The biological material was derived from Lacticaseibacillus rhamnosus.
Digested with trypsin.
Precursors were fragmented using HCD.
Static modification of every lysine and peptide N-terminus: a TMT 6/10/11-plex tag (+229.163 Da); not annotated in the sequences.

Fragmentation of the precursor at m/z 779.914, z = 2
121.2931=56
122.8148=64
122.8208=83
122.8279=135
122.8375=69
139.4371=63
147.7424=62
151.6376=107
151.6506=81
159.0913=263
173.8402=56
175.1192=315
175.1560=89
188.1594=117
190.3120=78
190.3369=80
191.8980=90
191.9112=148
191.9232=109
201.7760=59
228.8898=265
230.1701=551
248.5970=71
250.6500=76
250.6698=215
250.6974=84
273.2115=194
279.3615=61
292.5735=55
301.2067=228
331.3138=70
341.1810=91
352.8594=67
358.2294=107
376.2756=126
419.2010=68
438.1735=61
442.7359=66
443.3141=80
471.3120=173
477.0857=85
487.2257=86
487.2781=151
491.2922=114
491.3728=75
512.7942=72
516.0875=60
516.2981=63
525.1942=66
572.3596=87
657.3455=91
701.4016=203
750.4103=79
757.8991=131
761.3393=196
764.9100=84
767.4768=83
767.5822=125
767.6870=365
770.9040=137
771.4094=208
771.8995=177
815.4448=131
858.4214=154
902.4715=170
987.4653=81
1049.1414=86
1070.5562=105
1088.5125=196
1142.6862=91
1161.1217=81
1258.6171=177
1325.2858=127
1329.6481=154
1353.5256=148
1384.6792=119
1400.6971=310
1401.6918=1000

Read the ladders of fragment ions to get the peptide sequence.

Precursor m/z = 779.914, charge = 2+, neutral mass = 1557.813 Da.

The y ladder begins at 19.018 (water plus a proton) and is read from the C-terminus:
y1 175.1192: +156.1014 = R
y 657.3455: +482.2263 = a stretch that the mass alone does not identify
y 858.4214: +201.0759 = possibly N + S (order not shown)
y 987.4653: +129.0439 = E
y 1088.5125: +101.0472 = T
y 1258.6171: +170.1046 = possibly A + V, or G + L/I (order not shown)
End of the y ladder to MH+: 300.20 = A with the terminal +229.16

b ladder from the N-terminus, baseline proton = 1.007:
b1 301.2067: +300.1994 = A with the terminal +229.16
b2 358.2294: +57.0227 = G
b3 471.3120: +113.0826 = L/I
b4 572.3596: +101.0476 = T
b5 701.4016: +129.0420 = E
b6 815.4448: +114.0432 = N
b7 902.4715: +87.0267 = S

The steps fix AGLTENS<482.2263>R, where a mass stands for residues that they leave open. Read L as L or I.

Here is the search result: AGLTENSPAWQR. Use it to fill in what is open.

- PAWQ: calculated 482.228, observed 482.2263
Whole peptide: calculated 1557.810 Da, measured 1557.813.

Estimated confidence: high
Assigned peaks:
* 159.0913 = immonium W
* 175.1192 = y1
* 230.1701 = cleaved tag
* 273.2115 = a1
* 301.2067 = b1
* 358.2294 = b2
* 443.3141 = a3
* 471.3120 = b3
* 572.3596 = b4
* 657.3455 = y5
* 701.4016 = b5
* 770.9040 = parent-H2O 2+
* 771.4094 = parent-H2O 2+ iso1
* 815.4448 = b6
* 858.4214 = y7
* 902.4715 = b7
* 987.4653 = y8
* 1088.5125 = y9
* 1258.6171 = y11